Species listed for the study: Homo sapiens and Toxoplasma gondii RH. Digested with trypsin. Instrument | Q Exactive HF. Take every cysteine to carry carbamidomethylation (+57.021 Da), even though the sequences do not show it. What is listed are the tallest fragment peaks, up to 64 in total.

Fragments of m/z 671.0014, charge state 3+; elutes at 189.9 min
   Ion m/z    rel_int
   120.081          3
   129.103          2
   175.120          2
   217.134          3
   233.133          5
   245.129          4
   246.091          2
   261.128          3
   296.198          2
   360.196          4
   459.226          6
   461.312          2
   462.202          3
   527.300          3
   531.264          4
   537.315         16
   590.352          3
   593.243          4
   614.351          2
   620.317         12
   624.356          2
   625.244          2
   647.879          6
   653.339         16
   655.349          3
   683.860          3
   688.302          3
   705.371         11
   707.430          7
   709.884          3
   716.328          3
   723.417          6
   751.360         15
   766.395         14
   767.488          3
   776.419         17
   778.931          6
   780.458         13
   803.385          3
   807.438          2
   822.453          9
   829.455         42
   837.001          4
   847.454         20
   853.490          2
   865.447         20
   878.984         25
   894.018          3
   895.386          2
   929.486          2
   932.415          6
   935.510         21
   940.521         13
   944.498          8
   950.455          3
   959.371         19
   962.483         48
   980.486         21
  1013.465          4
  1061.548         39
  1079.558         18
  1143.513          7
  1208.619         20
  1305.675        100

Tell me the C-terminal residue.
Lysine, i.e. K.

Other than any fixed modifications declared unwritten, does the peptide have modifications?
None.

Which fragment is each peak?
120.081 imm(F)
129.103 y1-H2O
217.134 internal PF-CO
245.129 internal PF
246.091 b3
360.196 y6 2+
459.226 internal PFVD
461.312 y4
590.352 y5
593.243 b6
653.339 y12 2+
709.884 y13 2+
776.419 y7
803.385 b8
829.455 y8-H2O
847.454 y8
950.455 b9
962.483 y9
1061.548 y10
1208.619 y11
1305.675 y12

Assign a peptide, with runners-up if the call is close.
MGGAEFLPFVDAGEESVKK
How sure: 99%
Could also be: n/a

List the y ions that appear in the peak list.
y4, y5, y6, y7, y8, y9, y10, y11, y12 and y13.

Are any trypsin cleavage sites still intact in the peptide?
Count: 1. Location: after K18.